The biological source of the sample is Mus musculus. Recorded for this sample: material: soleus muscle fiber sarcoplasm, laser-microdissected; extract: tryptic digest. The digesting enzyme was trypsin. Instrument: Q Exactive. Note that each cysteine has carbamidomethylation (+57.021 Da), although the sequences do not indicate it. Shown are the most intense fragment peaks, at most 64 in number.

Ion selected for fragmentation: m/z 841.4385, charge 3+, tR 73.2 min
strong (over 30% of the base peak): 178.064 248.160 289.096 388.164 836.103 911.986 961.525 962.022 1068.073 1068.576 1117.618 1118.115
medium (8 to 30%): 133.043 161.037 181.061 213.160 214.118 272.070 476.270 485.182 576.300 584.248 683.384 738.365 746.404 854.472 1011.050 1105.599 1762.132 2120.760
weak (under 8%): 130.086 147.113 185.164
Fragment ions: y(1) +K at 147.113, y(2) +T at 248.160, y(4) +EV at 476.270, y(6) +FD at 738.365, y(16)²⁺ at 854.472, y(17)²⁺ +D at 911.986, y(18)²⁺ +V at 961.525, y(19)²⁺ +V at 1011.050, y(20)²⁺ +N at 1068.073, y(21)²⁺ +V at 1117.618, b(2) +CQ at 289.096, b(3) +V at 388.164, y(1)-NH3 at 130.086, b(2)-NH3 at 272.070, b(4)-NH3 at 485.182, b(5)-NH3 at 584.248, a(1) at 133.043, int VI-CO at 185.164, int VI at 213.160, int VN at 214.118, y(18)²⁺ M+1 at 962.022, y(20)²⁺ M+1 at 1068.576, y(21)²⁺ M+1 at 1118.115
Proposed sequence: CQVNVVDRPGPPVGPVIFDEVTK
Confidence in the match: high
Could also be: -
Modified residues: only the fixed ones
Precursor mass error: -2.5 ppm
Intensity explained: 79%
Organism: Mus musculus
Observed mass: 2521.294 Da
Specificity: one end was not made by the enzyme
Residues whose order the peaks leave open: C1-Q2, R8-I17, F18-D19, E20-V21